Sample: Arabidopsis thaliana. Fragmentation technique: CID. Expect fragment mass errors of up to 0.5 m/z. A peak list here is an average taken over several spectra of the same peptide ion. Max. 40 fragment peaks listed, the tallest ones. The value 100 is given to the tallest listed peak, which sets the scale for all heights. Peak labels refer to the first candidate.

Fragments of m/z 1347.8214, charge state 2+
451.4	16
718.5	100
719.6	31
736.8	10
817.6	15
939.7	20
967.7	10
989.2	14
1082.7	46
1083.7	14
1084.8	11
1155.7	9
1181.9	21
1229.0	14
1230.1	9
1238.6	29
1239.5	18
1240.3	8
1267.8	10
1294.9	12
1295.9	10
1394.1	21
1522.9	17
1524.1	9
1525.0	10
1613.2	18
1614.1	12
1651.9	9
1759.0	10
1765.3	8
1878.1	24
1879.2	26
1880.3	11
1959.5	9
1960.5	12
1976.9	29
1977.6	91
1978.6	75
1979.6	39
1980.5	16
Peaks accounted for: 451.4 (y1); 718.5 (y4); 817.6 (y5); 1613.2 (y12); 967.7 (b3); 1082.7 (b4); 1181.9 (b5); 1294.9 (b6); 1394.1 (b7); 1522.9 (b8); 1765.3 (b10); 1878.1 (b11); 989.2 (b12²⁺); 1155.7 (y8-NH3); 939.7 (a3); 719.6 (y4 iso1); 1083.7 (b4 iso1); 1295.9 (b6 iso1); 1614.1 (y12 iso1); 1879.2 (b11 iso1)
Suggested sequence: (itraq8)-K(itraq8)MVDVLVEQNIVPGIK(itraq8)
ID confidence: 0.99
Formula: C101[13C]21H212N29[15N]3O32S | Theoretical neutral mass: 2693.6282 Da | Explained intensity: 51% | Backbone bonds with an ion: 10 of 15 | Order taken from the database: K1-V3, Q9-N10, P13-I15